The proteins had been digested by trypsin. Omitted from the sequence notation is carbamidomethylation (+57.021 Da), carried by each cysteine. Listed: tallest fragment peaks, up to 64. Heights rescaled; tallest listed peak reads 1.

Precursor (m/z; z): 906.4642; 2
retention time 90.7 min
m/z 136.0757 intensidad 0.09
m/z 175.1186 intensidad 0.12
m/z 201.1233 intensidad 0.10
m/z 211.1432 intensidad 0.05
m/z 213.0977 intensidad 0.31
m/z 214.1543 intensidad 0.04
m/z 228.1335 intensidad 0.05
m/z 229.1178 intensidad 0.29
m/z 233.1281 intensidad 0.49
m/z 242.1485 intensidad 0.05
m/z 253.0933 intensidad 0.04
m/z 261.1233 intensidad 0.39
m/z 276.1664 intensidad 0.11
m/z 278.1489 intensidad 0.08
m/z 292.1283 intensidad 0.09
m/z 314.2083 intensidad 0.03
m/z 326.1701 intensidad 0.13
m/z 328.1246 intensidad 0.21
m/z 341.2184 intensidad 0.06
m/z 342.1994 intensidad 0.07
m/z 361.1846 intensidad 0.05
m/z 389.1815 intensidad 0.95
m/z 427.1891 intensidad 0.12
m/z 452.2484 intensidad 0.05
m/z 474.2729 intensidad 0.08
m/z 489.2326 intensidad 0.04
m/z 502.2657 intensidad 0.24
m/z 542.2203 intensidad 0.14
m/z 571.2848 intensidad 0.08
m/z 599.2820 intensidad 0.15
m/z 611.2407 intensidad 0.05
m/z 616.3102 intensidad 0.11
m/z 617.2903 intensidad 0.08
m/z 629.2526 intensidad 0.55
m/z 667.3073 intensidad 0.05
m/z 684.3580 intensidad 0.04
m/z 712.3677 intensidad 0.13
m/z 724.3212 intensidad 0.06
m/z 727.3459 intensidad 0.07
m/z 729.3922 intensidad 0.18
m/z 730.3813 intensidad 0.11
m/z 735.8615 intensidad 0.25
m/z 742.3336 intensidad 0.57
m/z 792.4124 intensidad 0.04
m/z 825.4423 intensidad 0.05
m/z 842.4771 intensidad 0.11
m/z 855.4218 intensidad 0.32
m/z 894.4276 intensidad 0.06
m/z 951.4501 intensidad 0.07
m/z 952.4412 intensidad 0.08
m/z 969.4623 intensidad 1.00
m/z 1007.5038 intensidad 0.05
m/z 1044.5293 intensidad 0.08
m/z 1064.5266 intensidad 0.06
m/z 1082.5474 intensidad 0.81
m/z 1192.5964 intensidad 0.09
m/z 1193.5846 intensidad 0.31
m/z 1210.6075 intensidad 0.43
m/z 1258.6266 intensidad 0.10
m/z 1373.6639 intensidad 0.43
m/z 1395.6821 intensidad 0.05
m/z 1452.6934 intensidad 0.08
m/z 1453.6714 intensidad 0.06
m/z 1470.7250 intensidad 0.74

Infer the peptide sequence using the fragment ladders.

The neutral mass is 1810.914 Da for the 2+ precursor at m/z 906.4642.

y series (read from the C-terminus; start 19.018, water plus a proton):
y2 213.0977: +194.0799 = a gap that could be G + H
y3 328.1246: +115.0269 = D
y4 427.1891: +99.0645 = V
y5 542.2203: +115.0312 = D
y6 629.2526: +87.0323 = S
y7 742.3336: +113.0810 = L/I
y8 855.4218: +113.0882 = L/I
y9 969.4623: +114.0405 = N
y10 1082.5474: +113.0851 = L/I
y11 1210.6075: +128.0601 = Q
y12 1373.6639: +163.0564 = Y
y13 1470.7250: +97.0611 = P
Subtracting the last y ion from MH+: 341.20 = a gap that this step does not resolve

Starting from a proton (1.007), the b series reads from the N-terminus:
b2 229.1178: +228.1105 = a gap that could be D + L/I, or E + V, or M + P
b3 342.1994: +113.0816 = L/I
b ion 730.3813: +388.1819 = a gap that this step does not resolve

Together the steps give [228.1105]LPYQLNLLSDVD[194.0799], with each open stretch written as its mass. L stands for leucine or isoleucine, which have the same mass.

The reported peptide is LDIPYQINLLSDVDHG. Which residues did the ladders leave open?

LD weighs 228.111, for the gap of 228.1105.
HG weighs 194.080, for the gap of 194.0799.
The whole peptide comes to 1810.910 Da, against 1810.914 measured.

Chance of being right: 99%
Peak assignments: y2 at 213.10, y3 at 328.12, y4 at 427.19, y5 at 542.22, y6 at 629.25, y7 at 742.33, y8 at 855.42, y9 at 969.46, y10 at 1082.55, y11 at 1210.61, y12 at 1373.66, y13 at 1470.73, y13++ at 735.86, y14++ at 792.41, b2 at 229.12, b3 at 342.20, b6 at 730.38, y6-H2O at 611.24, y7-H2O at 724.32, y9-H2O at 951.45, y9-NH3 at 952.44, y10-H2O at 1064.53, y11-H2O at 1192.60, y11-NH3 at 1193.58, y13-H2O at 1452.69, y13-NH3 at 1453.67, y13-NH3++ at 727.35, b6-H2O at 712.37, b7-H2O at 825.44, a2 at 201.12, a3 at 314.21, IP internal at 211.14, QI-CO internal at 214.15, IN internal at 228.13, PY-CO internal at 233.13, QI internal at 242.15, DH internal at 253.09, PY internal at 261.12, YQ internal at 292.13, DIP internal at 326.17, INL internal at 341.22, PYQ internal at 389.18, DIPY internal at 489.23, IPYQ internal at 502.27, PYQIN internal at 616.31, PYQINL internal at 729.39, Imm-Y at 136.08